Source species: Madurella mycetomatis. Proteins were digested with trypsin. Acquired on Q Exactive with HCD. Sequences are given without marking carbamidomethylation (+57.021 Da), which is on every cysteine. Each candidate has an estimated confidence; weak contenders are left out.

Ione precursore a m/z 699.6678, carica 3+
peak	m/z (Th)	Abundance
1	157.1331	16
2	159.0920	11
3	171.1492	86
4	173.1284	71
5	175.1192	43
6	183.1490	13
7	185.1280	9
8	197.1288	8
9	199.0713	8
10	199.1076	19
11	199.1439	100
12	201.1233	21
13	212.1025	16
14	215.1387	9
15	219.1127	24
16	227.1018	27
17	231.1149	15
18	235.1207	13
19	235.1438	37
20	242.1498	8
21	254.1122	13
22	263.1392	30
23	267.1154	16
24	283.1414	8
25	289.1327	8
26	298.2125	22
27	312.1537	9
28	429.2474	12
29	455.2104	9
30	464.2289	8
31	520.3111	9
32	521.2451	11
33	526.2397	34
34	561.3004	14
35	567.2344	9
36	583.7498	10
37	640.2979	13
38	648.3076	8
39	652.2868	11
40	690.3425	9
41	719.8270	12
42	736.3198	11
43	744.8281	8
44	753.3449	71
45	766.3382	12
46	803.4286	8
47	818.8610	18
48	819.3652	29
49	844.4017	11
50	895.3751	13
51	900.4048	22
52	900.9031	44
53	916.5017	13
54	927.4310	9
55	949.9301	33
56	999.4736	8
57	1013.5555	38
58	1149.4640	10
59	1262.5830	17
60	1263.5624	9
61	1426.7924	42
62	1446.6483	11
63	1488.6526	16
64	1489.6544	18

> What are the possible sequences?
VVVYMPELDRENMGGTMR (confidence 99%)

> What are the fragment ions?
199.14,b2
171.15,a2
753.34,y13++
900.90,y15++ 13C
175.12,y1
235.14,VY-CO internal
526.24,y9++
949.93,y16++
263.14,VY internal
819.37,y14++ 13C
227.10,PE internal
900.40,y15++
298.21,b3
199.11,PE-CO internal
818.86,y14++
1489.65,y13-NH3 13C
1262.58,y11-NH3
1488.65,y13-NH3
895.38,y8
640.30,y11++
766.34,y7
652.29,y6
521.25,y5
1149.46,y10-NH3
583.75,y10++
455.21,PELD internal
464.23,y4
289.13,y2-NH3
999.47,y17++
744.83,y13-NH3++

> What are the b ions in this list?
b2 and b3.

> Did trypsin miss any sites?
Missed cleavage count: 1; located after R10.

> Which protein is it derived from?
CTP synthase (MMYC01_210258, A0A175VNK9), residues 436 to 453.